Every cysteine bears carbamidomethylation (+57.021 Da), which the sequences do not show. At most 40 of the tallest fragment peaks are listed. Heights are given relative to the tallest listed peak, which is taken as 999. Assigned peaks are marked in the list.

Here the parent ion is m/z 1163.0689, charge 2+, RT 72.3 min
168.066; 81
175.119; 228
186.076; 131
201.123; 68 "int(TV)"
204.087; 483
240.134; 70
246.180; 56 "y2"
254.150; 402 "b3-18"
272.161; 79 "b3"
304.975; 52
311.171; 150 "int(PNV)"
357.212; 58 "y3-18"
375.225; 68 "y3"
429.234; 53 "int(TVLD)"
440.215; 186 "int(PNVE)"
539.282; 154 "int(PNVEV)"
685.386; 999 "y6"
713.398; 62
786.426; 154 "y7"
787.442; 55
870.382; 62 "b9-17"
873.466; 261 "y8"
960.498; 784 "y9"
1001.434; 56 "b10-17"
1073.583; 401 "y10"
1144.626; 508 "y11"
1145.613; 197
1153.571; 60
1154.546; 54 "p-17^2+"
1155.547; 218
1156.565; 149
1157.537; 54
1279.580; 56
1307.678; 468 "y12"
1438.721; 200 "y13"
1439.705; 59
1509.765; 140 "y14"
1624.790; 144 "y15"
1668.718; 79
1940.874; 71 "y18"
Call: ATVLDNSDAMYAISSTPNVEVK
Conf.: 0.99
Runners-up: -
Modifications: none | Elemental formula: C99H161N25O37S | Calculated monoisotopic mass: 2324.1206 Da | Error: +1.1 ppm | Explained intensity: 73% | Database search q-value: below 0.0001 | From protein: Uncharacterized protein (DPMN_015480, A0A9D4NB41) | Location: 393-414 | Organism: Dreissena polymorpha | Order taken from the database: A1-V3, D5-S7, P17-V19, V21-K22

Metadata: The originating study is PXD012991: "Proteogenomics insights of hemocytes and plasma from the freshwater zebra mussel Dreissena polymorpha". The sample originates from Dreissena polymorpha. enzyme=trypsin. For these measurements the instrument was Q Exactive.